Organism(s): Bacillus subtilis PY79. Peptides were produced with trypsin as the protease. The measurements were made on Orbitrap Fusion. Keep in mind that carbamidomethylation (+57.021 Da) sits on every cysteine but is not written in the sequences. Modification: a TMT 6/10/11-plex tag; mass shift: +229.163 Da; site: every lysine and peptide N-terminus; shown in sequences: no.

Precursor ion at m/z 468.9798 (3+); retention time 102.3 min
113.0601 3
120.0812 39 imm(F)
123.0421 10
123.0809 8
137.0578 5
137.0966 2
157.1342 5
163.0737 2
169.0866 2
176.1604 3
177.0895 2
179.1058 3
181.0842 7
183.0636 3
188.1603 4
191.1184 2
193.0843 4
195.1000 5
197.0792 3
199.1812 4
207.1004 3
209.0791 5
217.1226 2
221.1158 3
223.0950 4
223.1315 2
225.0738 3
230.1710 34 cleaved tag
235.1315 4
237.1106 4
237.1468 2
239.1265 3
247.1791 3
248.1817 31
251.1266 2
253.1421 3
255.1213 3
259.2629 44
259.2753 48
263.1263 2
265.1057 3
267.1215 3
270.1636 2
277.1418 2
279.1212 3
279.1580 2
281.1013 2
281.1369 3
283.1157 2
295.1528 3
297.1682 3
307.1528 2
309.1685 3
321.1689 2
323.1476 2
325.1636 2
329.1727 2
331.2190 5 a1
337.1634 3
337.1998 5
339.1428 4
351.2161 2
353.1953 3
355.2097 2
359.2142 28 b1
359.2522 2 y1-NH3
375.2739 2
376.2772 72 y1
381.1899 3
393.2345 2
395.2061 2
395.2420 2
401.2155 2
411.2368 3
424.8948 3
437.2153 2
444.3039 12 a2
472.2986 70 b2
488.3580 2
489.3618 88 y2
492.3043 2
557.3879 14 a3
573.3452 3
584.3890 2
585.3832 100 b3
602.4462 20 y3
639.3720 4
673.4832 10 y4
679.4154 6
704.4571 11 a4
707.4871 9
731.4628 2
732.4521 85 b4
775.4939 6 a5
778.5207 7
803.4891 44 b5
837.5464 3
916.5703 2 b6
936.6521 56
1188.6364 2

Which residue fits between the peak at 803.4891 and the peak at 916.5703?
The gap comes to 113.0812. The residue that fits is leucine or isoleucine (L/I), residue mass 113.0841.

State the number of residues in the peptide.
8 residues long.

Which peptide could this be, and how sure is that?
ELIFAILK
Probability: 99%
Could also be: none close

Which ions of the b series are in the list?
b1, b2, b3, b4, b5 and b6.